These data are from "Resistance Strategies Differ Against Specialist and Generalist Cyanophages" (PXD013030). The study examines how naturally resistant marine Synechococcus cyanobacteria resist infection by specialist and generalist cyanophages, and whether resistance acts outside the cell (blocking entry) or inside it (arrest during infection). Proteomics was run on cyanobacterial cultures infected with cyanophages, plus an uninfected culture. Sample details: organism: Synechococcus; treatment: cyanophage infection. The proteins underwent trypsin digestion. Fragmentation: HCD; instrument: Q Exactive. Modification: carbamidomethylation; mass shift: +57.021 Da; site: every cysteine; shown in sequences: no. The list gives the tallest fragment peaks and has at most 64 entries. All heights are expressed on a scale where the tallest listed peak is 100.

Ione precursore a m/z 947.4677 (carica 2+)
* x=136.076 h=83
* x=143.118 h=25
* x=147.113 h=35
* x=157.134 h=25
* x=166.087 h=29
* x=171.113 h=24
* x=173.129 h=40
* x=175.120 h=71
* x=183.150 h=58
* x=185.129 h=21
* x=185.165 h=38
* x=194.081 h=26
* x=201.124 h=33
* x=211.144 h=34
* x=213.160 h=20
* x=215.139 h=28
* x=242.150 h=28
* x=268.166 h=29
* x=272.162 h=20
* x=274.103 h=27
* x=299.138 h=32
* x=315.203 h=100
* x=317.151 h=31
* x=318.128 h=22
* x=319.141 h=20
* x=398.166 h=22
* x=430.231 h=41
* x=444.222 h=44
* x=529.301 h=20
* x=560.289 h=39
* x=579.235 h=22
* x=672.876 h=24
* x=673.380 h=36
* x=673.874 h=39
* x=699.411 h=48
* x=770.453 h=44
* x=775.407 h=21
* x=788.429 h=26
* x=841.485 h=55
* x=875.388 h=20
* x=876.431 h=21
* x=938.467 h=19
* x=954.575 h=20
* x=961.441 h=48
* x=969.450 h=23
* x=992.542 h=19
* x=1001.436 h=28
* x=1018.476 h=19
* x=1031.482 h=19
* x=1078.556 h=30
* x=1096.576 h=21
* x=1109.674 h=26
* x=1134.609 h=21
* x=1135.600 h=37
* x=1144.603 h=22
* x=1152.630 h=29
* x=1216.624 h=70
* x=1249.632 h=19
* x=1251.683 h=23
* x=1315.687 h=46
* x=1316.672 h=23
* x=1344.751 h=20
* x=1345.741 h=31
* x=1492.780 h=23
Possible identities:
- AATGDYVDM[+15.9949]LAAGIVDPAK: 99%
PTMs: oxidation on M9 | Theoretical neutral mass: 1892.9190 Da
Peak identities: 315.203 y3, 136.076 imm Y, 1216.624 y12, 841.485 y9, 699.411 y7, 1315.687 y13, 770.453 y8, 430.231 y4, 147.113 y1, 201.124 y2-NH3, 1152.630 y12-CH4SO, 242.150 int. AGI, 274.103 int. TGD, 398.166 b5-H2O, 579.235 b6, 876.431 y17++, 529.301 y5, 954.575 y10, 938.467 prec-H2O++